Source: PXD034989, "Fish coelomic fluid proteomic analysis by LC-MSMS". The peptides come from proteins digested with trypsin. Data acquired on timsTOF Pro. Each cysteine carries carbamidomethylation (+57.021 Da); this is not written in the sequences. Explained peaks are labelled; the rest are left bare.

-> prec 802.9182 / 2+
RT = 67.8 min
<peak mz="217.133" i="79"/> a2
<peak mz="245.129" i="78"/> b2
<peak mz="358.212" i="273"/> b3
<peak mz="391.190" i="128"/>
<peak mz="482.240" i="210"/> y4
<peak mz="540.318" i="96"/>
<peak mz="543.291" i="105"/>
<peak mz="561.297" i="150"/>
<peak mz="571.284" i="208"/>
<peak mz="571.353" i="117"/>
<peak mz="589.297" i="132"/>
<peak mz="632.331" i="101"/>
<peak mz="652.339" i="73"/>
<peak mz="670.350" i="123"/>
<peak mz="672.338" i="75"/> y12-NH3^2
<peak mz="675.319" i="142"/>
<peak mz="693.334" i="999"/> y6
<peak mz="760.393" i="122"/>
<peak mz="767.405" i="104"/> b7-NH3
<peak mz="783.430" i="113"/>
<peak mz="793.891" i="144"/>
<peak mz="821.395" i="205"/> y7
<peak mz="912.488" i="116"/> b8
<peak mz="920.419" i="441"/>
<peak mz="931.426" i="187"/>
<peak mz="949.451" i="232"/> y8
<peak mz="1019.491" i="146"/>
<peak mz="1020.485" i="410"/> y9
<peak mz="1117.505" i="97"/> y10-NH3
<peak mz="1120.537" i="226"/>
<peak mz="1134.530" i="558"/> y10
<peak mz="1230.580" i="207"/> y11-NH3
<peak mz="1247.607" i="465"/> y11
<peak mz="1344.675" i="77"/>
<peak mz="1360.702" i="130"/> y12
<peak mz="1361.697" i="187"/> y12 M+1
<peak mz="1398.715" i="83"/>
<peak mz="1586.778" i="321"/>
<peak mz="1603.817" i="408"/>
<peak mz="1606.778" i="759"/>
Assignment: IMILNAQQPNGMFK
Confidence: 0.99
Close rivals: n/a
PTMs: none; Chemical formula: C71H117N19O19S2; Theoretical neutral mass: 1603.8215 Da; Precursor error: +0.2 ppm; Matched intensity: 50%